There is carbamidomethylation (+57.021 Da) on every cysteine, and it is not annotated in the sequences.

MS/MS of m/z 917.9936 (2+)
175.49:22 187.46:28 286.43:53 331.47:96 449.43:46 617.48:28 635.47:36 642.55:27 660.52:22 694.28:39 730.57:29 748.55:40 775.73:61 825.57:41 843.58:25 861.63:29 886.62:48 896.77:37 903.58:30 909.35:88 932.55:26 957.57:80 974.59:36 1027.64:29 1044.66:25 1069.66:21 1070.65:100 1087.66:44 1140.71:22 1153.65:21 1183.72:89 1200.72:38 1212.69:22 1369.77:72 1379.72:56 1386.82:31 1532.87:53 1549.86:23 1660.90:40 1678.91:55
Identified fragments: 331.47 y2 +RR, 660.52 y5 +TLD, 903.58 y7 +NE, 974.59 y8 +A, 1087.66 y9 +L, 1200.72 y10 +L, 1386.82 y11 +W, 694.28 y11++, 1549.86 y12 +Y, 775.73 y12++, 286.43 b3 +SVV, 449.43 b4 +Y, 635.47 b5 +W, 748.55 b6 +L, 861.63 b7 +L, 932.55 b8 +A, 1660.90 b14, 642.55 y5-H2O, 957.57 y8-NH3, 1069.66 y9-H2O, 1070.65 y9-NH3, 1183.72 y10-NH3, 1532.87 y12-NH3, 617.48 b5-H2O, 730.57 b6-H2O, 843.58 b7-H2O, 909.35 precursor-H2O++
Putative peptide: SVVYWLLANETLDRR
Estimated confidence: firm, 99%
Modifications: none
Elemental formula: C83H131N23O24
Precursor mass error: -0.6 ppm
Matched intensity: 72%
Cleavages seen: 9 of 14
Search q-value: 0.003
Specificity: one end was not made by the enzyme
Order not fixed by the main ion series: S1-V3, N9-E10, T11-D13

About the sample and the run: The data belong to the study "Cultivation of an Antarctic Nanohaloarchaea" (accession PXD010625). Recorded for this sample: run type: fraction series; organism: Candidatus Nanohaloarchaeum antarcticus with Halorubrum lacusprofundi (enrichment co-culture); material: cells (whole cell protein extract); extract: SDS-PAGE gel slice, in-gel trypsin digest; fraction: gel slice below 52 kDa. Enzymatic digestion was performed using trypsin. Note that the instrument was Orbitrap Fusion Lumos. Fragments were measured at unit resolution, so match them within 0.5 m/z.